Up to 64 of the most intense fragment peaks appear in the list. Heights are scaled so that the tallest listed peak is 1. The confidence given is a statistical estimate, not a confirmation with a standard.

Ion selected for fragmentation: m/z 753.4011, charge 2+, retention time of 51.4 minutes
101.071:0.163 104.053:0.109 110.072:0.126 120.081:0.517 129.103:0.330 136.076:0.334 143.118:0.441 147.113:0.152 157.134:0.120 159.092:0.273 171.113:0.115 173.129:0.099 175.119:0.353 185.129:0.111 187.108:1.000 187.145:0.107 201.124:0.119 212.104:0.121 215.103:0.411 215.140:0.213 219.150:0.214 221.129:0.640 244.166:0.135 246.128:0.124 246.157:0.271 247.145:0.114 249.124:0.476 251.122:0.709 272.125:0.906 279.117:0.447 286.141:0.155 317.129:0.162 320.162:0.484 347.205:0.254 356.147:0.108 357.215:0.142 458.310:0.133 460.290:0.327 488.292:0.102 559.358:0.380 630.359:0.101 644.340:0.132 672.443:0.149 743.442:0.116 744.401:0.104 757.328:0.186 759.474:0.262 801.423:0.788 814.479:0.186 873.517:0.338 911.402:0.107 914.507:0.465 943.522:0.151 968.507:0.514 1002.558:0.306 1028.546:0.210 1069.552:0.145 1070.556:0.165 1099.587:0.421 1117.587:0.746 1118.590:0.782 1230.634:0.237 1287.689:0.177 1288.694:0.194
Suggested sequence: VFTSQEAAVDGILR
ID confidence: fairly confident
PTMs: none; Formula: C66H108N18O22; Calculated monoisotopic mass: 1504.7886 Da; Precursor mass error: -0.6 ppm; Explained intensity: 11%; Bonds covered: 6 of 13; Order not shown by the fragments: V1-F2, T3-Q5, A8-D10, G11-L13
Matched peaks: 175.119 y1, 458.310 y4, 743.442 y7, 814.479 y8, 943.522 y9, 247.145 b2, 219.150 a2, 744.401 precursor-H2O(2+), 101.071 imm Q, 120.081 imm F

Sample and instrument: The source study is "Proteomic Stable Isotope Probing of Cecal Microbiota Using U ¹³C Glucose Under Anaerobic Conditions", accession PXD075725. Conditions of this sample: organism: mouse cecal microbiota; treatment: 100% U-13C glucose labelling; medium: deoxygenated M9 medium with 0.3 g/L sodium thioglycolate; setting: anaerobic incubation. Digestion of the proteins employed trypsin. The mass spectrometer used was Orbitrap Fusion Lumos, with HCD as the fragmentation method.